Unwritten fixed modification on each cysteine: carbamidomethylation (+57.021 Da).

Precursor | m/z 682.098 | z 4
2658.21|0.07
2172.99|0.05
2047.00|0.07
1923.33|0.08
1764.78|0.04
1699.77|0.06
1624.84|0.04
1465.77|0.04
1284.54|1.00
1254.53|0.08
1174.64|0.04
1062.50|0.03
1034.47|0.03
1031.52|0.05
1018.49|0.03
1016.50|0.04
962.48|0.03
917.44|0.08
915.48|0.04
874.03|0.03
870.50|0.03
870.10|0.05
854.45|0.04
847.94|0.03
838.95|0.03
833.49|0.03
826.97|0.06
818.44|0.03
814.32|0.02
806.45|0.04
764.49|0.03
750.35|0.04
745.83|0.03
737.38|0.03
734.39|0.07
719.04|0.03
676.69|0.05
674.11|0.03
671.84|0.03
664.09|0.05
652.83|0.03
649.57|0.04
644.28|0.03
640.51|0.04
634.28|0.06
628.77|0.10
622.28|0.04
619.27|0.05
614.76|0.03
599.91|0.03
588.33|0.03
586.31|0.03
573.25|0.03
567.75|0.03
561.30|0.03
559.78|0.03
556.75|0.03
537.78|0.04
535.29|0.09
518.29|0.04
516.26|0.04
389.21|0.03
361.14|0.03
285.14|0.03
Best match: IIFHENYNAGTYQNDIALIEMKK
Estimated confidence: about even
Neutral mass: 2724.363 Da
What each peak is:
  535.29 y4
  917.44 b7
  1465.77 y12
  622.28 b11-NH3²⁺
  1174.64 y10
  847.94 y15²⁺

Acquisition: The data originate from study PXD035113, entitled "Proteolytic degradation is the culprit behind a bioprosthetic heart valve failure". Source species: Homo sapiens. The protein sample was treated with trypsin for digestion. What were the spectra measured on? maXis.